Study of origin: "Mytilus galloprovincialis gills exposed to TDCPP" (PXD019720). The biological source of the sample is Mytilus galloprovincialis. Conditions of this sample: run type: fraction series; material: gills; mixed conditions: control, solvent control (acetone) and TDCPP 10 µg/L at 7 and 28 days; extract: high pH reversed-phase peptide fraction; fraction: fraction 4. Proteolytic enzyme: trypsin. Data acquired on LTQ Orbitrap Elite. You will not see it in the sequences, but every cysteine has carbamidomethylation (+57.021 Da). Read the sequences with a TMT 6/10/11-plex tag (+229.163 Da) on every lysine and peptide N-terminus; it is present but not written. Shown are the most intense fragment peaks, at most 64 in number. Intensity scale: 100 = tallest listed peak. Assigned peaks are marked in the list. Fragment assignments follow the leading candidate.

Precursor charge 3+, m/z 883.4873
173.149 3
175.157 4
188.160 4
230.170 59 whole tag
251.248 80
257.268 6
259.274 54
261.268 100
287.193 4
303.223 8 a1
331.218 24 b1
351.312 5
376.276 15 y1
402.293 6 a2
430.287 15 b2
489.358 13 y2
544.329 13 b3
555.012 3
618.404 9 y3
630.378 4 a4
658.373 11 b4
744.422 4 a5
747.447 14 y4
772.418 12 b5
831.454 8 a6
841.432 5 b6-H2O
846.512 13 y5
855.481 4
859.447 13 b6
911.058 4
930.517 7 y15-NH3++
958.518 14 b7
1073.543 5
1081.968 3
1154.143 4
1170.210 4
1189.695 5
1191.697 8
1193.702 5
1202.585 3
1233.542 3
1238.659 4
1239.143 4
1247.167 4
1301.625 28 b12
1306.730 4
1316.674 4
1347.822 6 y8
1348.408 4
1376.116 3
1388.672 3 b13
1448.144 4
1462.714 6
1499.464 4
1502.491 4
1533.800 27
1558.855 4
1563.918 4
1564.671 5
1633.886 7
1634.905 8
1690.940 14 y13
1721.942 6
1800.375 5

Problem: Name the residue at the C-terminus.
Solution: Lysine (K).

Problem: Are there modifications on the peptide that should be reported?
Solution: None to report.

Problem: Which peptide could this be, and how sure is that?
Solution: TVNNNSVGGGGDSGKVEELK
Posterior probability: 99%

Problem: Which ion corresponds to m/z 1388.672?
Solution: The peak at m/z 1388.672 is b13: the first 13 residues (TVNNNSVGGGGDS), charge 1+.

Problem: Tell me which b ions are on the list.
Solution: b1, b2, b3, b4, b5, b6, b7, b12 and b13.

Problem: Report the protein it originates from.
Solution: Microtubule-associated protein RP/EB family member 1 (MGAL_10B003077, A0A8B6D1I6), residues 178 to 197.

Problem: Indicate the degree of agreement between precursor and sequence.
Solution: That is an error of +0.6 ppm, since the calculated m/z is 883.4868.